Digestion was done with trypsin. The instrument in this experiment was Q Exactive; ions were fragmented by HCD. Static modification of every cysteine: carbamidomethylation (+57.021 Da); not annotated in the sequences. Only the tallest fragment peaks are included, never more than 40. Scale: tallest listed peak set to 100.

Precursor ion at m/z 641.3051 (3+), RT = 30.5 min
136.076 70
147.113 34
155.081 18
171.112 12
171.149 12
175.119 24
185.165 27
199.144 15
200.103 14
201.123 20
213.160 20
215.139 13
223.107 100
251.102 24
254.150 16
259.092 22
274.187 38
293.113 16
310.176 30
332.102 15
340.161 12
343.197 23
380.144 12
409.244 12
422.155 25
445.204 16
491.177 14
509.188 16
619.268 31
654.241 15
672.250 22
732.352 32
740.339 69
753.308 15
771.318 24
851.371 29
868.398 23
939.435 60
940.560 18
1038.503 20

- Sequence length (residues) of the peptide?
  It contains 16 residues.

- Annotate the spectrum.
  147.113 (y1), 310.176 (y2), 409.244 (y3), 740.339 (y6), 868.398 (y7), 939.435 (y8), 1038.503 (y9), 251.102 (b2), 380.144 (b3), 509.188 (b4), 672.250 (b5), 771.318 (b6), 851.371 (y7-NH3), 491.177 (b4-H2O), 654.241 (b5-H2O), 753.308 (b6-H2O), 223.107 (a2), 171.112 (internal VA), 185.165 (internal VL-CO), 200.103 (internal AQ), 213.160 (internal VL), 259.092 (internal EE), 293.113 (internal YE), 332.102 (internal GNC), 422.155 (internal YEE), 136.076 (immonium Y)

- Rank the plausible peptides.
  SYEEYVLVAQGNCVYK (prob. 99%)

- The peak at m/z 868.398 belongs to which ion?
  The peak at m/z 868.398 is y7: the last 7 residues (QGNCVYK), charge 1+.

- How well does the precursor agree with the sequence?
  The calculated m/z comes out at 641.3049, for an error of +0.4 ppm.